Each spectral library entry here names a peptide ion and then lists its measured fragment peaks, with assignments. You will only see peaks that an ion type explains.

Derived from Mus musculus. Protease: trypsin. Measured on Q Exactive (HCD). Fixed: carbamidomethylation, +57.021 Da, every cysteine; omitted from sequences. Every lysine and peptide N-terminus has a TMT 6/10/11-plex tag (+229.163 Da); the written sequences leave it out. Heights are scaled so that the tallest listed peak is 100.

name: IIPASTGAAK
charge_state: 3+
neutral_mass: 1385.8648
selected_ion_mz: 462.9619
115.087  4 internal AA-CO
141.102  3 internal PA-CO
143.081  4 internal AA
159.076  9 internal AS
169.097  4 internal PA
230.113  3 internal TGA
230.170  32 whole tag
315.259  11 a1
343.254  39 b1
376.275  44 y1
428.343  6 a2
447.312  59 y2
456.338  100 b2
518.349  17 y3
553.391  3 b3
575.371  26 y4
596.432  6 a4
624.427  27 b4
676.418  3 y5
683.464  2 a5
693.448  10 b5-H2O
711.459  6 b5
869.528  2 b7
Estimated confidence: 0.99